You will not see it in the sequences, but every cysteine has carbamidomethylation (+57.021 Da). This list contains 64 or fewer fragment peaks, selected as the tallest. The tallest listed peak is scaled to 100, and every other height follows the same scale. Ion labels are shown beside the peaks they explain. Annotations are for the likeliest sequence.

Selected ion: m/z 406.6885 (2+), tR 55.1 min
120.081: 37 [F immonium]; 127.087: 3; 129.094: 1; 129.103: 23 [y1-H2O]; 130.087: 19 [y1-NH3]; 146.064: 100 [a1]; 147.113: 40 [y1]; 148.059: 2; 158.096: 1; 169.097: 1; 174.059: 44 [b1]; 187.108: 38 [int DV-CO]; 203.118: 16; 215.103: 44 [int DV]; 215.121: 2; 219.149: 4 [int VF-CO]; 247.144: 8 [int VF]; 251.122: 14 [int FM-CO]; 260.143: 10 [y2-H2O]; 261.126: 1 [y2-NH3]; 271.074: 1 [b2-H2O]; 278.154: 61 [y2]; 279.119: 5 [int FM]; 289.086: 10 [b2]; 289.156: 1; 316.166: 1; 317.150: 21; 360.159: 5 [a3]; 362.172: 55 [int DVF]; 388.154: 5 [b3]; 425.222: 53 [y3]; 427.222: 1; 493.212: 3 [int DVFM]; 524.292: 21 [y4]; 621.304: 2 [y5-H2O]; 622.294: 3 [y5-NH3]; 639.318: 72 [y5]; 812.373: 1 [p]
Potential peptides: {"[+42.0106]-MDVFMK": "confident, 99%"}
Formula: C36H57N7O10S2
Precursor mass error: +2.0 ppm
Bond coverage: 5 of 5
Precursor neutral mass: 811.362 Da
Stretches of unproven order: none

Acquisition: In terms of species, the sample is from Homo sapiens. Proteolysis was carried out with trypsin. How were the ions fragmented? By HCD.